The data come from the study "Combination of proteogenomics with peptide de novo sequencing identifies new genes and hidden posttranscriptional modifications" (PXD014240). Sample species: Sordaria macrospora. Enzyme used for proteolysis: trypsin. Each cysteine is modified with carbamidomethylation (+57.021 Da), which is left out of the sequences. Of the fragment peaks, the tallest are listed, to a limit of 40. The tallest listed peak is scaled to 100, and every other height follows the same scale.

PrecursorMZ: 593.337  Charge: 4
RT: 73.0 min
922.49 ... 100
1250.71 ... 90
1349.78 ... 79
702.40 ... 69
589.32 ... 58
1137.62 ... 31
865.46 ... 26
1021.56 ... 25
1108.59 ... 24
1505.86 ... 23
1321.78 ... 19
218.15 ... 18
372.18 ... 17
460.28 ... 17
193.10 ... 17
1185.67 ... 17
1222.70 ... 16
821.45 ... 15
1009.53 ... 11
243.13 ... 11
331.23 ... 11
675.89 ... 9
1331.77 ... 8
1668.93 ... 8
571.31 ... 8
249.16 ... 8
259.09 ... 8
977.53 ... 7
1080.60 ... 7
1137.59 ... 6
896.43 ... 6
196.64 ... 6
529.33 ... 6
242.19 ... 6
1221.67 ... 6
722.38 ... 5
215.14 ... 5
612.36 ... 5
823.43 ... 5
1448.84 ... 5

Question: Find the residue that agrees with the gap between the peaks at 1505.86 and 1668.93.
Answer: Peak-to-peak difference 163.07; matches tyrosine (Y), residue mass 163.06.

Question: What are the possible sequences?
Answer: KLSVTPPREELVVGYLEEIAK 0.99

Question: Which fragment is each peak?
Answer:
y2 +AK	218.15
y3 +I	331.23
y4 +E	460.28
y5 +E	589.32
y6 +L	702.40
y7 +Y	865.46
y8 +G	922.49
y9 +V	1021.56
b2 +KL	242.19
b5 +SVT	529.33
b10	1137.62
b11 +L	1250.71
b12 +V	1349.78
b13 +V	1448.84
b14 +G	1505.86
b15 +Y	1668.93
y5-H2O	571.31
b12-H2O	1331.77
a12	1321.78
p^2	1185.67
int EL-CO	215.14
int EL	243.13
int EE	259.09
int EEL	372.18
int PPREEL	722.38

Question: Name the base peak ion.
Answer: The peak at m/z 922.49 is assigned to y8, which represents the last 8 residues (GYLEEIAK), charge 1+.